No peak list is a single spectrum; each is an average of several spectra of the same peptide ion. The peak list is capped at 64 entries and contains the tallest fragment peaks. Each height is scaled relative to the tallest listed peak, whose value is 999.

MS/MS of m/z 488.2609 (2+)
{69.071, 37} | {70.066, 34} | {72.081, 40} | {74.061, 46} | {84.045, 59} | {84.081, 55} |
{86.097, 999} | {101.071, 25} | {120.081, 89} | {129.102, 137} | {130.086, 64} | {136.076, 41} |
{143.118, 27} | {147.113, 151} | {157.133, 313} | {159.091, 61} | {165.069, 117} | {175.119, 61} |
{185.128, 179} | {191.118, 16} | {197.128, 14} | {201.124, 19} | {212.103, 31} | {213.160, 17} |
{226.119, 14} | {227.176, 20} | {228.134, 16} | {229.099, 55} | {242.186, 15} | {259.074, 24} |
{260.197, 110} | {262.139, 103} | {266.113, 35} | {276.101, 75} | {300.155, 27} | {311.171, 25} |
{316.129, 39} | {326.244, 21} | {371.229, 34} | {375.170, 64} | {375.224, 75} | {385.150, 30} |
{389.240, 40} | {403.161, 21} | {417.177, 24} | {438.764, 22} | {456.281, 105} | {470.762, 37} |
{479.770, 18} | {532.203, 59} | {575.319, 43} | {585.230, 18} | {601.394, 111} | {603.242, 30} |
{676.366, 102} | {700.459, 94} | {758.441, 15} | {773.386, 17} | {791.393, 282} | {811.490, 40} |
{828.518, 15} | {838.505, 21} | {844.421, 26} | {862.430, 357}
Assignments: 147.113 is y1, 260.197 is y2, 389.240 is y3, 575.319 is y4, 676.366 is y5, 791.393 is y6, 862.430 is y7, 185.128 is b2, 300.155 is b3, 129.102 is y1-H2O, 130.086 is y1-NH3, 242.186 is y2-H2O, 371.229 is y3-H2O, 773.386 is y6-H2O, 844.421 is y7-H2O, 157.133 is a2, 316.129 is int. WE, 385.150 is int. DTW-H2O, 403.161 is int. DTW, 417.177 is int. TWE, 532.203 is int. DTWE, 74.061 is immonium T, 84.045 is immonium E-H2O, 84.081 is immonium K-NH3, 86.097 is immonium L/I, 159.091 is immonium W
Putative peptide: IADTWELK
Probability: 0.99
Chemical formula: C45H70N10O14 | Calculated monoisotopic mass: 974.5073 Da | Intensity explained: 67% | Backbone bonds with an ion: 7 of 7 | Residues the ladder does not order: none

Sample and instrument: Sample species: Escherichia coli. Fragmentation = HCD.